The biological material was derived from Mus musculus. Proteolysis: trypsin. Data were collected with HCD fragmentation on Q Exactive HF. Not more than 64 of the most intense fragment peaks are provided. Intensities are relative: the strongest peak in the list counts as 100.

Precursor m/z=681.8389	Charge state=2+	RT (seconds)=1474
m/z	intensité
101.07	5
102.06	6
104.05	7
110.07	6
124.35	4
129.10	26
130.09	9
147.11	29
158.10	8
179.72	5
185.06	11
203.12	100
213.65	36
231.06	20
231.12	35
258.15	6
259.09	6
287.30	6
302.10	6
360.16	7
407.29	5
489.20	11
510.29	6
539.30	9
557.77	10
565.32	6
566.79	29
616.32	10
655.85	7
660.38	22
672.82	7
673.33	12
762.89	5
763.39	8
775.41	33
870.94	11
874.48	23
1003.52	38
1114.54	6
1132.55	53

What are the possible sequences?
1. MVEEVDGRATQK (99%)

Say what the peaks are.
a2 = 203.12 | y10 = 1132.55 | y9 = 1003.52 | b2 = 231.12 | y7 = 775.41 | y1 = 147.11 | y10^2 = 566.79 | y1-H2O = 129.10 | y8 = 874.48 | y6 = 660.38 | prec-NH3^2 = 673.33 | b4 = 489.20 | y10-H2O^2 = 557.77 | y11^2 = 616.32 | y1-NH3 = 130.09 | b3 = 360.16 | prec-H2O^2 = 672.82 | imm. M = 104.05 | imm. E = 102.06 | y2-NH3 = 258.15 | y10-H2O = 1114.54 | imm. Q = 101.07

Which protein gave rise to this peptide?
Receptor-type tyrosine-protein phosphatase delta (Ptprd, Q64487), residues 1059 to 1070.

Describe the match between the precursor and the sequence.
theoretical_mz=681.8377; error=+1.7 ppm.

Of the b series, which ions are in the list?
b2, b3 and b4.